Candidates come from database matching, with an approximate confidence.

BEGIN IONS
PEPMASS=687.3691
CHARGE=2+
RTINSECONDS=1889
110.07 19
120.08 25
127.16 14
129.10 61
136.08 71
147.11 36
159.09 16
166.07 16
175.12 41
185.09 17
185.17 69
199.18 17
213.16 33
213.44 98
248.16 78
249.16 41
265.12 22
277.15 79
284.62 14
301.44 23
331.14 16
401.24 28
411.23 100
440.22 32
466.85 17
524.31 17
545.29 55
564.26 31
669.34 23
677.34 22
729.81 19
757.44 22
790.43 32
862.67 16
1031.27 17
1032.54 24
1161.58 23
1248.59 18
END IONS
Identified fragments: 147.11 y1, 564.26 y5, 677.34 y6, 790.43 y7, 1032.54 y9, 1161.58 y10, 213.16 b2, 129.10 y1-H2O, 185.17 a2
Plausible peptides:
1) VLENQLIDSSQK | almost certain, 99%
Formula: C58H100N16O22; Theoretical neutral mass: 1372.7198 Da; Precursor error: +2.8 ppm; Bonds covered: 6 of 11; From protein: Nucleolar protein 6 (nol6, F1Q4S6); Species: Danio rerio; Residues the ladder does not order: V1-L2, N4-Q5, D8-Q11

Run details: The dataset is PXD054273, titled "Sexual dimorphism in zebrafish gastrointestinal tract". Organism(s): Danio rerio. Conditions of this sample: material: gastrointestinal tract. Proteolysis: trypsin. Run on Q Exactive HF, fragmented with HCD.